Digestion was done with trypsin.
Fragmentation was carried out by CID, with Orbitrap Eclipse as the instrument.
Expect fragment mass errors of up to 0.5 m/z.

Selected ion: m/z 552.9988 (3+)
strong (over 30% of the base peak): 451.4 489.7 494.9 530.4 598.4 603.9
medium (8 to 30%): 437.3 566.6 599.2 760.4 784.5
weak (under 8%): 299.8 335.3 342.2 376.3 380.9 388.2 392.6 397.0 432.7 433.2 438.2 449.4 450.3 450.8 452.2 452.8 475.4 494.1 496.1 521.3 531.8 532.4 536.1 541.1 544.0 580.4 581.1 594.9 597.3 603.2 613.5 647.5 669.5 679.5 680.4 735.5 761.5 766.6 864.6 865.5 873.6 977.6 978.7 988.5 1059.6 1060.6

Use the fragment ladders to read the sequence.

Precursor m/z = 552.9988, charge = 3+, neutral mass = 1655.975 Da.

y series from the C-terminal end, starting value H2O + H+ (19.018):
y1 451.4: +432.4 = K(+304.21)
y2 598.4: +147.0 = F
y3 669.5: +71.1 = A
y4 784.5: +115.0 = D
Difference between MH+ and the last y ion: 872.5 = residues left unassigned

The b ladder begins at 1.007 (a proton) and is read from the N-terminus:
b1 376.3: +375.3 = A with the terminal +304.21
b(n) 647.5: +271.2 = a gap that fits D + R (order open)
b(n) 760.4: +112.9 = L/I
b(n) 873.6: +113.2 = L/I
b(n) 988.5: +114.9 = D
b(n) 1059.6: +71.1 = A
Delta (MH+ - H2O - last b): 579.4 = a gap that fits F + K(+304.21), or K(+304.21) + M(+15.99) (order open)

Result: (tmtpro)-A(271.2 Da)LLDAFK(tmtpro), incomplete where a mass is shown. Any L could be I.

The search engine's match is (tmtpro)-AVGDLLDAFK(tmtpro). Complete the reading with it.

271.2 = VGD (calculated 271.117)
Calculated mass 1655.974 Da; observed 1655.975 Da.

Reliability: 0.99
Marked peaks: 299.8 is y2²⁺, 335.3 is y3²⁺, 376.3 is b1, 380.9 is b5²⁺, 437.3 is b6²⁺, 449.4 is y5²⁺, 451.4 is y1, 494.9 is b7²⁺, 530.4 is b8²⁺, 594.9 is b9-H2O²⁺, 598.4 is y2, 599.2 is y2 isotope, 603.9 is b9²⁺, 647.5 is b4, 669.5 is y3, 760.4 is b5, 761.5 is b5 isotope, 784.5 is y4, 873.6 is b6, 988.5 is b7, 1059.6 is b8, 1060.6 is b8 isotope